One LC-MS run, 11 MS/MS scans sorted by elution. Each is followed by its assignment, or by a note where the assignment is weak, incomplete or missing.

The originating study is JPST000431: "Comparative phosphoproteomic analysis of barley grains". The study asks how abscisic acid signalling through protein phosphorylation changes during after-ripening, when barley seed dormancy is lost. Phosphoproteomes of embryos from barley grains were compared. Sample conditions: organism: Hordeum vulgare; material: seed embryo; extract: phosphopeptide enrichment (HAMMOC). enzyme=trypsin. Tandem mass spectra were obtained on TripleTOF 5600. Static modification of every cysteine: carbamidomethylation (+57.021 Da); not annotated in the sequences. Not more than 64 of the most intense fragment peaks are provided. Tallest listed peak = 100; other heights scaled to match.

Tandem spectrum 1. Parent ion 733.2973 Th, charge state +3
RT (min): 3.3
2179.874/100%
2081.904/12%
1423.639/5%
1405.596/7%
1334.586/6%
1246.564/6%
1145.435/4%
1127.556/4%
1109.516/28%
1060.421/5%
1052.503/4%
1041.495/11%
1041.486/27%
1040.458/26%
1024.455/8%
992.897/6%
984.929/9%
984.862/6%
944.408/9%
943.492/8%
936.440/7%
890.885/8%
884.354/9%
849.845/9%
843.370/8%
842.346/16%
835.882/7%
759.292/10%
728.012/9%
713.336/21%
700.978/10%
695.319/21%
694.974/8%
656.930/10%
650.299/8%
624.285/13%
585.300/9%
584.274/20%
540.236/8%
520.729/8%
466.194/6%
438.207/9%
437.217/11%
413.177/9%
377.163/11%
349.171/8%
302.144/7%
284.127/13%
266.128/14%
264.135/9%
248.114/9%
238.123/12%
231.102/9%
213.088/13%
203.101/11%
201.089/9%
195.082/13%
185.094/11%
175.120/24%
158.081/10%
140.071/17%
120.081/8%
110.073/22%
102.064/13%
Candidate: ETAEAGHASHS[+79.9663]PTEEFFDR (confidence 0.80); alternatively ETAEAGHAS[+79.9663]HSPTEEFFDR (confidence 0.10)
Positional isomers that this scan does not fully resolve.
Matched peaks (best match): H immonium 110.073, F immonium 120.081, y1 175.120, a2 203.101, b2-H2O 213.088, b2 231.102, b3-H2O 284.127, y6-NH3++ 413.177, y3 437.217, y8++ 520.729, y4 584.274, y5-H2O 695.319, y5 713.336, y15++ 884.354, y8 1040.458, y10-H3PO4 1246.564

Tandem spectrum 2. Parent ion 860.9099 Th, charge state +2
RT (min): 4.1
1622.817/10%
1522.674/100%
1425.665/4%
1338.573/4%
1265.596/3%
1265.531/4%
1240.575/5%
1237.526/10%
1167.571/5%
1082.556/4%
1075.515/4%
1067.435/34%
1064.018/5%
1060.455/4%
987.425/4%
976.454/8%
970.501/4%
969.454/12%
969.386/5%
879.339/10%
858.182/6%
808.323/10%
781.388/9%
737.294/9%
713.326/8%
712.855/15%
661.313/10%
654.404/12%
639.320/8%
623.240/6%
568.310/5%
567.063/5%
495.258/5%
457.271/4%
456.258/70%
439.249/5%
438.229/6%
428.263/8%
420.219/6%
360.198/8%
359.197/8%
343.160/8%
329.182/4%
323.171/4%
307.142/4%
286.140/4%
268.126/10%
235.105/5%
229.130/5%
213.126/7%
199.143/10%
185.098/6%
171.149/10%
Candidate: VVPSTGIGMAANS[+79.9663]PPSR (confidence 0.99)
Formula: C69H118N21O26PS; Bonds covered: 9 of 16; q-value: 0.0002; Stretches of unproven order: G6-I7, G8-A10, N12-S13, P15-R17
Matched peaks: a2 171.149, b2 199.143, int(PST-H2O) 268.126, int(PST) 286.140, int(TGIG) 329.182, int(PSTG) 343.160, y3 359.197, y4 456.258, y6-H3PO4 639.320, y15-H3PO4++ 712.855, y14++ 713.326, y6 737.294, y8-H3PO4 781.388, y7 808.323, y10-H3PO4 969.454, y10 1067.435, y11-H3PO4 1082.556, b13-H3PO4 1167.571, y12 1237.526, y13 1338.573, y15 1522.674

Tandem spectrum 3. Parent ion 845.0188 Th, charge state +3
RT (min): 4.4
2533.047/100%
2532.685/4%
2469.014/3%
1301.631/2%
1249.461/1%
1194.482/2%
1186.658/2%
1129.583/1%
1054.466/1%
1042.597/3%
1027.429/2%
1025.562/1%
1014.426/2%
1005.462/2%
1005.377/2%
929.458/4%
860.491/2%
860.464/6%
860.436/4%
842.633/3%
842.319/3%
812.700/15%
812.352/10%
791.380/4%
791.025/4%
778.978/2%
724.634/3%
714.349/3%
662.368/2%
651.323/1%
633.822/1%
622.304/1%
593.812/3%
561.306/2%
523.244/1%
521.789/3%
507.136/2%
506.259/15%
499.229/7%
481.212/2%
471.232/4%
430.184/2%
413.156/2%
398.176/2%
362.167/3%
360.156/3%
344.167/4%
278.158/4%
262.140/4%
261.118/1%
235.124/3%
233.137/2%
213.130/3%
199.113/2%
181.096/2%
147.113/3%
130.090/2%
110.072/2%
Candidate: TPYHPM[+15.9949]M[+15.9949]DEDGSLS[+79.9663]PTRPFDK (confidence 0.95)
Formula: C105H158N27O40PS2; Bonds covered: 9 of 20; Stretches of unproven order: T1-Y3, P5-D8, E9-D10, G11-S14, P15-T16, P18-F19
Matched peaks: H immonium 110.072, y1 147.113, b2-H2O 181.096, y2 262.140, b3-H2O 344.167, int(PFD) 360.156, b3 362.167, a4 471.232, b4-H2O 481.212, b4 499.229, y4 506.259, y9-H3PO4++ 521.789, y11-H3PO4++ 593.812, y12-H3PO4++ 651.323, y5 662.368, y18+++ 724.634, p-H3PO4+++ 812.352, y7 860.464, b8 1005.377, y10-H3PO4 1129.583, b10 1249.461, y12-H3PO4 1301.631, p 2533.047

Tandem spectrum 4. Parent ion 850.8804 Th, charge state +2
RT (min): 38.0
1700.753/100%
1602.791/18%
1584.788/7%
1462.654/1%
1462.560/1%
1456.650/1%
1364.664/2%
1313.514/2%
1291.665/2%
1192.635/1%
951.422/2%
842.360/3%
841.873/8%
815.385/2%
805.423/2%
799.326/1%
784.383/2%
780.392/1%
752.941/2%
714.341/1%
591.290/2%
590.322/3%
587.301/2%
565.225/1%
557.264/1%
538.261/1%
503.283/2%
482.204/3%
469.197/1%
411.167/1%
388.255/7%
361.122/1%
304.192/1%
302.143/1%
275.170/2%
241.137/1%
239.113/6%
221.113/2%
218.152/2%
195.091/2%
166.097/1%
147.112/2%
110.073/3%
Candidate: HTGDATS[+79.9663]FTISDLGAK (confidence 0.40); alternatively HTGDATSFT[+79.9663]ISDLGAK (confidence 0.30); alternatively HTGDAT[+79.9663]SFTISDLGAK (confidence 0.25)
Positional isomers that this scan does not fully resolve.
Matched peaks (best match): H immonium 110.073, y1 147.112, y2 218.152, b2 239.113, y3 275.170, y4 388.255, b4 411.167, b5 482.204, y5 503.283, y6 590.322, b8-H3PO4 799.326, p-H2O++ 841.873, p-NH3++ 842.360, y12-H3PO4 1192.635, b12 1313.514, y14-H3PO4 1364.664, b15-H3PO4 1456.650, y14 1462.654, p 1700.753

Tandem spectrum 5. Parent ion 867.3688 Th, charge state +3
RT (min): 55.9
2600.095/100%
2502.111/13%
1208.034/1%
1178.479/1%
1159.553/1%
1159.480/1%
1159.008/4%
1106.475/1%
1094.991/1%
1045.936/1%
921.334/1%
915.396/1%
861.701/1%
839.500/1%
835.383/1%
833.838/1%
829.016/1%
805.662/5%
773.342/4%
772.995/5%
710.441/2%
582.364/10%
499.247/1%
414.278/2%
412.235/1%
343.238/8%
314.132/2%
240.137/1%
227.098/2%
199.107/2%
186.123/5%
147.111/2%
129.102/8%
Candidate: GKPESSSSSSGDES[+79.9663]DEDEKPAAPVK (confidence 0.75); alternatively GKPESSSS[+79.9663]SSGDESDEDEKPAAPVK (confidence 0.05); alternatively GKPESSSSS[+79.9663]SGDESDEDEKPAAPVK (confidence 0.05)
Positional isomers that this scan does not fully resolve.
Matched peaks (best match): y1-H2O 129.102, y1 147.111, b2 186.123, int(PAA) 240.137, y3 343.238, y4 414.278, b5 499.247, y6 582.364, y23+++ 805.662, y15++ 833.838, y8 839.500, p-NH3+++ 861.701, y18-H3PO4++ 915.396, y21-H3PO4++ 1045.936, b12 1106.475, y23-H3PO4++ 1159.008, y22++ 1159.480, p 2600.095

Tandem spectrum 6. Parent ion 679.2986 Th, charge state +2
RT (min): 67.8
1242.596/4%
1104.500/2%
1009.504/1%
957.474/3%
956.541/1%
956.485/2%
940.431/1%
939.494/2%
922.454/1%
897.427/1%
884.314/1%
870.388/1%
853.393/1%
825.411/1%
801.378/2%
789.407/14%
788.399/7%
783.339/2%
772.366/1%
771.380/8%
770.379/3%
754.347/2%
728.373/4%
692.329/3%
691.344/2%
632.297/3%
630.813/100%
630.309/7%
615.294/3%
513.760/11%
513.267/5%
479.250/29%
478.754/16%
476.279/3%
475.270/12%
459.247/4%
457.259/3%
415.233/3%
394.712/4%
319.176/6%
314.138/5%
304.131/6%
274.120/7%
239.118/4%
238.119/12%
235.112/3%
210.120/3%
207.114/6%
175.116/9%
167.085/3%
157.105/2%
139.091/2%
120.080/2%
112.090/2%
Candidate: SFS[+79.9663]PAPTDSGRR (confidence 0.70); alternatively S[+79.9663]FSPAPTDSGRR (confidence 0.25)
Positional isomers that this scan does not fully resolve.
Matched peaks (best match): F immonium 120.080, y1-H2O 157.105, y1 175.116, a2 207.114, b2 235.112, b3-H3PO4 304.131, y4-H2O 457.259, y4 475.270, y9++ 478.754, y10-H3PO4++ 513.267, p-H3PO4++ 630.309, y6 691.344, y7-H2O 770.379, y7-NH3 771.380, y7 788.399, y9 956.485

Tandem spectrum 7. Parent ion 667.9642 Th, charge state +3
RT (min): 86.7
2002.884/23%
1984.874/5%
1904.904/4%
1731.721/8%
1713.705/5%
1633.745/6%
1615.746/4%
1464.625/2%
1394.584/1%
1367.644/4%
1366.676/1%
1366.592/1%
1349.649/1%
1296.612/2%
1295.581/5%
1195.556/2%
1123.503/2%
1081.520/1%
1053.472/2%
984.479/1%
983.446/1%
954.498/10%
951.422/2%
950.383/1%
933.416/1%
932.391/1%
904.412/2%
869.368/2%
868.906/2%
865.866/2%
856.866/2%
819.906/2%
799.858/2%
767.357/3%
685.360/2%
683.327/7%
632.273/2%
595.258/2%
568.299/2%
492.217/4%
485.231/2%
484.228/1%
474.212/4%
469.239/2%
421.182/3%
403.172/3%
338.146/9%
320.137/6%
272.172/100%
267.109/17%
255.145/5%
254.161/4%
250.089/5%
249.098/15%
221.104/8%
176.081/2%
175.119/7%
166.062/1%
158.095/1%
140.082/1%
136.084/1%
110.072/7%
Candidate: EHATAASY[+79.9663]HPTAGAAVDPR (confidence 0.75); alternatively EHATAAS[+79.9663]YHPTAGAAVDPR (confidence 0.10)
Positional isomers that this scan does not fully resolve.
Matched peaks (best match): H immonium 110.072, y1-NH3 158.095, y1 175.119, b2-H2O 249.098, y2-H2O 254.161, y2-NH3 255.145, b2 267.109, y2 272.172, b3-H2O 320.137, b3 338.146, b4-H2O 421.182, y4-NH3 469.239, b5-H2O 492.217, y7 685.360, b17++ 865.866, y10 954.498

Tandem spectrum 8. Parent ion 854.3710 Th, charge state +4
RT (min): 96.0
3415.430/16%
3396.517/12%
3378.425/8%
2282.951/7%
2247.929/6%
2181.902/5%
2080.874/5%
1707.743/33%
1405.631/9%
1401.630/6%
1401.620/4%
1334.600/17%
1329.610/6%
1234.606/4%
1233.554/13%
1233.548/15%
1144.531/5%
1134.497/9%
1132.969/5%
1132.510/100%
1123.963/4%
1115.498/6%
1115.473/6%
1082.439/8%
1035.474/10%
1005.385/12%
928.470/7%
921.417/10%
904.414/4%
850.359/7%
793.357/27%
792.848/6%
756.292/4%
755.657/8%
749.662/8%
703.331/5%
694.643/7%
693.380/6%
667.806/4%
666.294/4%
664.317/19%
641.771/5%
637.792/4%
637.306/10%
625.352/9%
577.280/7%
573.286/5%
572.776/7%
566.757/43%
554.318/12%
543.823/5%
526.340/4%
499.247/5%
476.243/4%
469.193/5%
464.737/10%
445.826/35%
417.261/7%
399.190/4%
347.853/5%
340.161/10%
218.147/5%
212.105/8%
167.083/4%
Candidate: RFLHASTDSEEGANS[+79.9663]PTEATTPNQESTEEAK (confidence 0.98)
Formula: C136H213N40O61P; Bonds covered: 18 of 30; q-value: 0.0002; Stretches of unproven order: R1-L3, S6-D8, S9-E10, G12-A13, N14-E18, A30-K31
Matched peaks: y2 218.147, int(PNQ) 340.161, int(PTEA) 399.190, b3 417.261, b8++ 464.737, y4 476.243, b9-H2O++ 499.247, b4 554.318, y10++ 566.757, b10++ 572.776, y5 577.280, b5 625.352, b11++ 637.306, y6 664.317, y12++ 667.806, y13++ 703.331, b15-H3PO4++ 792.848, y7 793.357, y8 921.417, b8 928.470, y9 1035.474, b20-H2O++ 1082.439, y10-NH3 1115.473, y10 1132.510, b21-H2O++ 1132.969, b10 1144.531, y11 1233.554, y12 1334.600, b13 1401.630, y13 1405.631, p++ 1707.743, b19 2080.874, b20 2181.902, b21 2282.951

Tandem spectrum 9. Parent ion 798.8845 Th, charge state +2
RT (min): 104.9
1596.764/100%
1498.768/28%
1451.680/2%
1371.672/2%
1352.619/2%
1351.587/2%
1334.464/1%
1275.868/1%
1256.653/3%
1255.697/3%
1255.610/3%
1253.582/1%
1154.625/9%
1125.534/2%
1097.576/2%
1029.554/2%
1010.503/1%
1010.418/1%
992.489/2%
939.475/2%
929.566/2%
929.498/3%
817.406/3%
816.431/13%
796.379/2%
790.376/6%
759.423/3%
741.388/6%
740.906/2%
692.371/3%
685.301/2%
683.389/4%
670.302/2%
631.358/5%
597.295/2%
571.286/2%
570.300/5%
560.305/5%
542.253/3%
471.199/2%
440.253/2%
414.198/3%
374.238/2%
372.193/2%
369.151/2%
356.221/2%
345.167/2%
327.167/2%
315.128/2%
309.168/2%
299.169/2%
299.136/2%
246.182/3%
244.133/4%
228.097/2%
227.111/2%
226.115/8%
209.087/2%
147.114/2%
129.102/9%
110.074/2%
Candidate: DKTGS[+79.9663]VLGQAGEQVK (confidence 0.85); alternatively DKT[+79.9663]GSVLGQAGEQVK (confidence 0.15)
Positional isomers that this scan does not fully resolve.
Formula: C63H110N19O27P; Bonds covered: 7 of 14; Stretches of unproven order: D1-K2, T3-V6, G8-A10, G11-E12
Matched peaks (best match): y1-H2O 129.102, y1 147.114, b2-H2O 226.115, b2 244.133, y2 246.182, int(GEQ) 315.128, b3-H2O 327.167, y3 374.238, int(GEQV) 414.198, y5 560.305, y14-H3PO4++ 692.371, y7-H2O 741.388, p-NH3++ 790.376, y8 816.431, y9 929.498, b10-H3PO4 939.475, y11-H3PO4 1097.576, b12-H3PO4 1125.534, y12-H3PO4 1154.625, b13 1351.587, p 1596.764

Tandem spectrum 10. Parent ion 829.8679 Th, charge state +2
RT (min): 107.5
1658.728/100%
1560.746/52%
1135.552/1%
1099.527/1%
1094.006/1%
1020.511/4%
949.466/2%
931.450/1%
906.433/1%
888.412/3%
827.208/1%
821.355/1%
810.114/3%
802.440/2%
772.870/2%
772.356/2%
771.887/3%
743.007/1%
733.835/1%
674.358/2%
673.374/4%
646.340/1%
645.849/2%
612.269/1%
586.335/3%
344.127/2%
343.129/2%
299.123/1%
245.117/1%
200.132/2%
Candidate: S[+79.9663]NSRNAFESPNLSR (confidence 0.60); alternatively SNS[+79.9663]RNAFESPNLSR (confidence 0.30)
Positional isomers that this scan does not fully resolve.
Matched peaks (best match): y5 586.335, y6 673.374, p-NH3++ 821.355, b8-H3PO4 888.412, y8-H2O 931.450, y8 949.466, y9 1020.511, p 1658.728

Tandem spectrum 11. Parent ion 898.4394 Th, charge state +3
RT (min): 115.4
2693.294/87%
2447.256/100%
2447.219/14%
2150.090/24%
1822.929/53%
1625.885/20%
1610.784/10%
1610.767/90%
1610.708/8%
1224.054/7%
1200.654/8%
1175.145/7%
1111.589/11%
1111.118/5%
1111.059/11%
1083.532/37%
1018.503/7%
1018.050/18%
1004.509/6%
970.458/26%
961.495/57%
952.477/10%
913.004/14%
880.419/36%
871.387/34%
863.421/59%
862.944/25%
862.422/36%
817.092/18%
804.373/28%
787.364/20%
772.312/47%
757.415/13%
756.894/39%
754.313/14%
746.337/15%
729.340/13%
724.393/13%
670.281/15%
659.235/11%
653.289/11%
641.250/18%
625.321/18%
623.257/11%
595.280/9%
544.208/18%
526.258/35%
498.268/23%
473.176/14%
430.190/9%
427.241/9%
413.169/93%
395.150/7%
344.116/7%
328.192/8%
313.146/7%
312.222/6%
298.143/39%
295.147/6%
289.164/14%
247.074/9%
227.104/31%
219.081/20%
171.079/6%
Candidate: DMPEADIVVLPAGSPVTLDFRT[+79.9663]NR (confidence 0.35); alternatively DMPEADIVVLPAGS[+79.9663]PVTLDFRTNR (confidence 0.35); alternatively DMPEADIVVLPAGSPVT[+79.9663]LDFRTNR (confidence 0.20)
Positional isomers that this scan does not fully resolve.
Matched peaks (best match): a2 219.081, int(PE) 227.104, b2 247.074, y2 289.164, int(PEAD) 413.169, b4 473.176, b5 544.208, int(PEADIV) 625.321, b6 659.235, b7-H2O 754.313, y14-H3PO4++ 756.894, b7 772.312, y15++ 862.422, b8 871.387, y17-H2O++ 952.477, y17++ 961.495, b9 970.458, y8-H3PO4 1004.509, y18++ 1018.050, b10 1083.532, y20++ 1111.059, y22-H3PO4++ 1175.145, y10-H3PO4 1200.654, y14 1610.767, y15-H3PO4 1625.885, y16 1822.929, y19 2150.090, y22 2447.219, p 2693.294